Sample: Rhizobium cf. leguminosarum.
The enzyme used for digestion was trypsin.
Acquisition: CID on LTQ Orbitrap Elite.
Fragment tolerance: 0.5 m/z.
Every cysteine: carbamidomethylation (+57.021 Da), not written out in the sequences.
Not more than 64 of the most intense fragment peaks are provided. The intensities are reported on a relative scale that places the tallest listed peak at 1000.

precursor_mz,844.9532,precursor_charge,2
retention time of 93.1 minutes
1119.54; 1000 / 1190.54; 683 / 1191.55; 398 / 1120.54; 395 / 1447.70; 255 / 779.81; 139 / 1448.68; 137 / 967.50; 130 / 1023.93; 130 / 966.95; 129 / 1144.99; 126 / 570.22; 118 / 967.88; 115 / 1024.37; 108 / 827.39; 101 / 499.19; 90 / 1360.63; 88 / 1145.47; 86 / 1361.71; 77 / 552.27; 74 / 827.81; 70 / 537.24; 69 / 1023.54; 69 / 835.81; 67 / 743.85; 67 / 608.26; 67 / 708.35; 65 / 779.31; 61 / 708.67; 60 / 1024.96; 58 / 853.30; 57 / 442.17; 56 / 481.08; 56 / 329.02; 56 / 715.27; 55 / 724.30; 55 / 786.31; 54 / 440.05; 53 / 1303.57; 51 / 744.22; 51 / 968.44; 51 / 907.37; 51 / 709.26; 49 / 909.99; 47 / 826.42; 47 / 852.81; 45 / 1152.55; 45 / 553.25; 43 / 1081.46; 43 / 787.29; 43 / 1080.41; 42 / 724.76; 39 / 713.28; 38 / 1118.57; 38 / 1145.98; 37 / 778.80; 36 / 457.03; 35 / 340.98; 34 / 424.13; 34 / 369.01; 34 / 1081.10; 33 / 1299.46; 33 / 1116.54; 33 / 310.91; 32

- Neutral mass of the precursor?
  By the relation M = (m/z − 1.00728) × 2, M is 1687.892 Da.

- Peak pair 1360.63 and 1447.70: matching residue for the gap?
  Gap of 87.07 observed, consistent with residue mass 87.03 for serine (S).

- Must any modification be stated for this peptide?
  None to report.

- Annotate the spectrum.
  y5 (537.24), y6 (608.26), y8 (907.37), y10 (1119.54), y11 (1190.54), y12 (1303.57), y13 (1360.63), y14 (1447.70), y14^2+ (724.30), b3 (329.02), b5 (499.19), b6 (570.22), b9 (968.44), b10 (1081.46), b11 (1152.55), b12 (1299.46), b6-H2O (552.27), y15-H2O^2+ or y15-NH3^2+ (779.81), y10 M+1 (1120.54), y11 M+1 (1191.55), y13 M+1 (1361.71), y14 M+1 (1448.68)

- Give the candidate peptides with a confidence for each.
  LQSGIAPDWLAFGSVK
Confidence: 99%
Could also be: none

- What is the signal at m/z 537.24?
  The peak at m/z 537.24 belongs to y5, i.e. the last 5 residues (FGSVK), charge 1+.

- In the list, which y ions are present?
  y5, y6, y8, y10, y11, y12, y13 and y14.

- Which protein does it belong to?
  Long-chain fatty acid transporter (A4A59_04380, A0A154I9X6, Rhizobium leguminosarum), residues 268 to 283; number of other genes with the same peptide: 22.